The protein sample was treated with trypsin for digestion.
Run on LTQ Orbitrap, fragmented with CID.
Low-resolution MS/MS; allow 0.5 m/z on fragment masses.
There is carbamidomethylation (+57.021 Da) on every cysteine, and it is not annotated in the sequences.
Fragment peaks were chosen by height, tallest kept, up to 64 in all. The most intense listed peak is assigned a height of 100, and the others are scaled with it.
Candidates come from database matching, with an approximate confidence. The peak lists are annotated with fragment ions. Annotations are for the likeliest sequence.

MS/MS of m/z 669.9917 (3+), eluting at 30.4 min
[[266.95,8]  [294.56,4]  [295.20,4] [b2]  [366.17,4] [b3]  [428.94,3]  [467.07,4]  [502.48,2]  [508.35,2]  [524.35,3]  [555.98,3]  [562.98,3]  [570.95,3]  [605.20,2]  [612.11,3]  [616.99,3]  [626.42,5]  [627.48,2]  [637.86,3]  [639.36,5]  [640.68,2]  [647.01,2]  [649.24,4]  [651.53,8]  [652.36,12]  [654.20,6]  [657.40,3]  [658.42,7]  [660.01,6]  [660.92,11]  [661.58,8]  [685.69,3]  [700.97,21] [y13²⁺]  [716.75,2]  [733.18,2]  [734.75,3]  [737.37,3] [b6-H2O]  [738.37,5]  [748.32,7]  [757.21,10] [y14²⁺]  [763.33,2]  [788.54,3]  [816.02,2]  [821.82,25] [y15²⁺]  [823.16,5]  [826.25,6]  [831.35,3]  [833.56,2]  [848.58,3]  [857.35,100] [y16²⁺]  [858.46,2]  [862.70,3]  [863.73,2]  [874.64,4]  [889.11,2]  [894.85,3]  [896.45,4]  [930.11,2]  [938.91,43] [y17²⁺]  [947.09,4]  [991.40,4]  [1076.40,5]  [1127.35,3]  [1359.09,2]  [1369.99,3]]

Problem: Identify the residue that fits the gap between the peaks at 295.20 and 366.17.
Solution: The gap comes to 70.97. The residue that fits is alanine (A), residue mass 71.04.

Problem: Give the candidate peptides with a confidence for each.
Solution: MYAEIFSGVEKDPADHAK [confident, 99%]

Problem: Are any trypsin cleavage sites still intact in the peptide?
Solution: Missed cleavage count: 1; located after K11.